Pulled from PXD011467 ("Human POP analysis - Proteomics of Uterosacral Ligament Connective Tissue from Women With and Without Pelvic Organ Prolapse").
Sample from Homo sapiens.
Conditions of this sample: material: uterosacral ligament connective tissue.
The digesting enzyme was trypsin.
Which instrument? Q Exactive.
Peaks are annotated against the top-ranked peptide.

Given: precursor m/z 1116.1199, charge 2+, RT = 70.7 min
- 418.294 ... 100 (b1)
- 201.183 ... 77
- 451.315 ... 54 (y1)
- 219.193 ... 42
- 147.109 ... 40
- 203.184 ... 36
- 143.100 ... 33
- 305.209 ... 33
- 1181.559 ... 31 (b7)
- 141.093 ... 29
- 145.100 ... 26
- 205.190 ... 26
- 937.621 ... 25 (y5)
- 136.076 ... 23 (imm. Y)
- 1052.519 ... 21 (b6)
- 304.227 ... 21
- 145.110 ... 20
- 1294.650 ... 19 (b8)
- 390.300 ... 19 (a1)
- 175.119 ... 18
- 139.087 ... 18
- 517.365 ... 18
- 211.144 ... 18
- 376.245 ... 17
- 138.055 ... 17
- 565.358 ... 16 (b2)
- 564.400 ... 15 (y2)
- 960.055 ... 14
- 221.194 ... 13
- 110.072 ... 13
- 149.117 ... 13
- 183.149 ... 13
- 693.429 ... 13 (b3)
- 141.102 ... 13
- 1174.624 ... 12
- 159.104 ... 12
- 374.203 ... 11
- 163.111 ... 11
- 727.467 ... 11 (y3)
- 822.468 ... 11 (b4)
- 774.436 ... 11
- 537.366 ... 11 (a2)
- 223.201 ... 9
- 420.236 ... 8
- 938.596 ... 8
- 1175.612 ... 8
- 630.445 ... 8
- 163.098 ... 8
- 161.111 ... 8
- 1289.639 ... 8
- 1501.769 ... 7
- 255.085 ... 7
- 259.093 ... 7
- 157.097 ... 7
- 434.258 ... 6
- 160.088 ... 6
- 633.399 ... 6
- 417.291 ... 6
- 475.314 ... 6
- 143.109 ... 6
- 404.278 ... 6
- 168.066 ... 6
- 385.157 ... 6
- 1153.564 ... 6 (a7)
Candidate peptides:
1. (itraq8)-LFQEDDEIPLYLK(itraq8), near certain, 99%
Mods: an iTRAQ 8-plex tag on the N-terminus and an iTRAQ 8-plex tag on K13
Formula: C90[13C]14H163N21[15N]2O30
Calculated monoisotopic mass: 2230.2347 Da
Precursor mass error: -4.2 ppm
Intensity explained: 33%
Cleavages seen: 10 of 12
Source protein: Cytochrome c oxidase subunit 7A2, mitochondrial (COX7A2, P14406)
Organism: Homo sapiens